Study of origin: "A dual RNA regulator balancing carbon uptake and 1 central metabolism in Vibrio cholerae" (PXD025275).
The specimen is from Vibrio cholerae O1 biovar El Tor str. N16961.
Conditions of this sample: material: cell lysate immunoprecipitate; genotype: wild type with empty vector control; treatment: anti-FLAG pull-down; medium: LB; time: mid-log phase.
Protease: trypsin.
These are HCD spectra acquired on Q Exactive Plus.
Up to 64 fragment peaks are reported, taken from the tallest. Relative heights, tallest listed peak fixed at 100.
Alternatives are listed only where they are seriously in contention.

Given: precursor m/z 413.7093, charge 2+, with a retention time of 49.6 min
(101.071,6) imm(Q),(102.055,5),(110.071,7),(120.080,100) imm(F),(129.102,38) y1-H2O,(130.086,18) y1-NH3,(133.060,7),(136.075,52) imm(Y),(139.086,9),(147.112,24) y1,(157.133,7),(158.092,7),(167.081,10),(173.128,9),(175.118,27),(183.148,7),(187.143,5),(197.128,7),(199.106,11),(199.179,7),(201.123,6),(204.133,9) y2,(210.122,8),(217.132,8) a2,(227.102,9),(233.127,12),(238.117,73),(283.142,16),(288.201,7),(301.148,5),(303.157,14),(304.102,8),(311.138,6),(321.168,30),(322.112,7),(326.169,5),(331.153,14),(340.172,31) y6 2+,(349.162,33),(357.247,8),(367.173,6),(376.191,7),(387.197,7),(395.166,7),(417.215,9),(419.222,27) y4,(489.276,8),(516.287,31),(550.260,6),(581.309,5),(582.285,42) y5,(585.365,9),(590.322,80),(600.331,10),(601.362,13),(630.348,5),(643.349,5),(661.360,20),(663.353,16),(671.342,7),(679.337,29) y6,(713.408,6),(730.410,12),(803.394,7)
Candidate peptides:
- FPYSQGK | 99%
Modified residues: none; Share of listed intensity explained: 37%; Bond coverage: 5 of 6; Protein: Iron(III) ABC transporter, ATP-binding protein (VC_A0230, Q9KMT9); Taxon: Vibrio cholerae; Neutral mass: 825.404 Da; Residues the ladder does not order: S4-Q5